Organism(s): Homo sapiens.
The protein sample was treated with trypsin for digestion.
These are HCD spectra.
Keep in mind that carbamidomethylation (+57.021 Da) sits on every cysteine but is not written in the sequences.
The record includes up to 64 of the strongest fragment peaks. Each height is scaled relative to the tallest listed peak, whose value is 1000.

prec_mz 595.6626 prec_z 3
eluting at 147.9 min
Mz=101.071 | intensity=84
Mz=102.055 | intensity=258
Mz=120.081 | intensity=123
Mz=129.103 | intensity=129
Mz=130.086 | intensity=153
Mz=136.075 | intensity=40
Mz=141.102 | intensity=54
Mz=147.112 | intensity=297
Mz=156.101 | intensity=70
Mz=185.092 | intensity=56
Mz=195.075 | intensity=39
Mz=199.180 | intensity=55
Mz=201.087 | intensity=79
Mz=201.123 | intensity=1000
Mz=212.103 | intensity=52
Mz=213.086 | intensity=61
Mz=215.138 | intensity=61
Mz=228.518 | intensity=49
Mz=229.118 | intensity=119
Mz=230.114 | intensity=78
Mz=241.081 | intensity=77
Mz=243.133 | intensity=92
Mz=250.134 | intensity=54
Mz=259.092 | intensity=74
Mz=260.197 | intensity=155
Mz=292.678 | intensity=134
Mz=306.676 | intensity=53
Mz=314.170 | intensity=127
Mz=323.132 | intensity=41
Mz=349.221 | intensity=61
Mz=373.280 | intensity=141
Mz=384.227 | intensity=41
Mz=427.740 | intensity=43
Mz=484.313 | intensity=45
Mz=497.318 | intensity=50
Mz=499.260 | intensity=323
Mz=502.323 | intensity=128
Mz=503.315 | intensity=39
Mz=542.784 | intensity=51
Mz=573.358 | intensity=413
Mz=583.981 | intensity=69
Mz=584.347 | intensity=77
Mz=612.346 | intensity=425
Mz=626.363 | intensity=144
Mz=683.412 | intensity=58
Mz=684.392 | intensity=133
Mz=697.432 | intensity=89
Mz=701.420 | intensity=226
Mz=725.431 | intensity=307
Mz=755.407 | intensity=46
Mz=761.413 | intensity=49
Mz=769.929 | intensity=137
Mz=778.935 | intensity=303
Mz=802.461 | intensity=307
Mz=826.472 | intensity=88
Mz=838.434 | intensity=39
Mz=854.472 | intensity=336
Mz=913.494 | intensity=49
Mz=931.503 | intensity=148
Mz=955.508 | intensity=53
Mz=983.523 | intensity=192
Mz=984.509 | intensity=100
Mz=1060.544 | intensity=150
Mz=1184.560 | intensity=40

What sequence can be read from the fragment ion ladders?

Precursor m/z = 595.6626, charge = 3+, neutral mass = 1783.966 Da.

For the y series, read from the C-terminus and start from water plus a proton (19.018):
y1 147.112: +128.094 = K
y2 260.197: +113.085 = L/I
y3 373.280: +113.083 = L/I
y4 502.323: +129.043 = E
y5 573.358: +71.035 = A
y6 701.420: +128.062 = Q
y7 802.461: +101.041 = T
y8 931.503: +129.042 = E
y9 1060.544: +129.041 = E
The gap from the last y ion to the whole peptide (MH+) is 724.43, which corresponds to a gap (residues unknown)

Reading from the N-terminal end, the b series starts at a proton (1.007):
b2 229.118: +228.111 = a gap consistent with D + L/I, or E + V, or M + P
b4 499.260: +270.142 = a gap consistent with N + R
b5 612.346: +113.086 = L/I
b6 725.431: +113.085 = L/I
b7 854.472: +129.041 = E
b8 983.523: +129.051 = E

Together the steps give <gap 228.111><gap 270.142>LLEETQAELLK, with each open stretch written as its mass. Leu and Ile weigh the same, so both are written L.

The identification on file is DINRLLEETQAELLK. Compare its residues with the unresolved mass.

228.111 Da is DI, whose residues add up to 228.111.
270.142 Da is NR, whose residues add up to 270.144.
Calculated mass 1783.968 Da; observed 1783.966 Da.

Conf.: 0.99
Matched peaks: {"a2": 201.123, "b5": 612.346, "y5": 573.358, "b7": 854.472, "b4": 499.260, "b6": 725.431, "y7": 802.461, "y13++": 778.935, "y1": 147.112, "imm. E": 102.055, "y6": 701.420, "b8": 983.523, "y2": 260.197, "y1-NH3": 130.086, "y9": 1060.544, "y8": 931.503, "y3": 373.280, "y13-H2O++": 769.929, "y6-NH3": 684.392, "y1-H2O": 129.103, "y4": 502.323, "AEL internal": 314.170, "b2": 229.118, "LE internal": 243.133, "a6": 697.432, "y14-H2O++": 826.472, "imm. Q": 101.071, "AE internal": 201.087, "TQ internal": 230.114, "a5": 584.347, "EE-H2O internal": 241.081, "EE internal": 259.092, "LE-CO internal": 215.138, "y6-H2O": 683.412, "b4++": 250.134, "b5++": 306.676, "TQ-H2O internal": 212.103, "b9++": 542.784, "INRL internal": 497.318, "y8-H2O": 913.494, "y4-H2O": 484.313, "b7++": 427.740}